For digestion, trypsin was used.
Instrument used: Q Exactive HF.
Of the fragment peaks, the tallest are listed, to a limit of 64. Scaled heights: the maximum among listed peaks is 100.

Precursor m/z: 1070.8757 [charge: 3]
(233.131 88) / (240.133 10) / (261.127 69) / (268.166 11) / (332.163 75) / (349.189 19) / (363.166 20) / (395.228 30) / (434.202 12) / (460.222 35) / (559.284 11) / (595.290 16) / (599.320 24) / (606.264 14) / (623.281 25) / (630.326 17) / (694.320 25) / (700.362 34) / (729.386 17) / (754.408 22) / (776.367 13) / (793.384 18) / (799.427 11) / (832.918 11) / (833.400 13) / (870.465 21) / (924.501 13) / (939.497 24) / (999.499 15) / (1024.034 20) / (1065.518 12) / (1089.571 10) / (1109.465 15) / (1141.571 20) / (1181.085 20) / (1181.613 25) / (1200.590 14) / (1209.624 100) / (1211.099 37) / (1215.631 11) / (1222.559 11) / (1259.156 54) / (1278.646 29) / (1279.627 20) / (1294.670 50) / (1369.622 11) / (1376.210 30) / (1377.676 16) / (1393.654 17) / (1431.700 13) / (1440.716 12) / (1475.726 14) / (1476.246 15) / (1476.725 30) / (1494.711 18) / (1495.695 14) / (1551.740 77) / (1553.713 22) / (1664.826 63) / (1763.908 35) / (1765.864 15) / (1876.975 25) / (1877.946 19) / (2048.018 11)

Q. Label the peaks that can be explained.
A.
y3 +FTK 395.23
y5 +GF 599.32
y6 +T 700.36
y7 +V 799.43
y8 +A 870.47
y9 +E 999.50
y11 +AA 1141.57
y12 +H 1278.65
y13 +D 1393.65
y14 +T 1494.71
y15 +G 1551.74
y15^2 776.37
y16 +L 1664.83
y16^2 832.92
y17 +V 1763.91
y18 +L 1876.98
y20^2 +GL 1024.03
y23^2 +GQE 1181.09
y24^2 +G 1209.62
y25^2 +V 1259.16
y26^2 +A 1294.67
y27^2 +Y 1376.21
y29^2 +AQ 1475.73
b2 +M[Oxidation]I 261.13
b3 +A 332.16
b4 +Q 460.22
b5 +Y 623.28
b6 +A 694.32
b7 +V 793.38
y14-H2O 1476.73
y24-H2O^2 1200.59
y28-NH3^2 1431.70
b3-CH4SO 268.17
b5-CH4SO 559.28
b5-NH3 606.26
b6-CH4SO 630.33
b7-CH4SO 729.39
b8-NH3 833.40
a2 233.13
a5 595.29
internal AQY 363.17
internal AQYA 434.20

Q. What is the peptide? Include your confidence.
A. M[Oxidation]IAQYAVGGQEGLLVLGTDHAAEAVTGFFTK
Posterior probability: 0.99

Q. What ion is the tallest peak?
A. For m/z 1209.624, the assignment is y24^2: the last 24 residues (GGQEGLLVLGTDHAAEAVTGFFTK), charge 2+.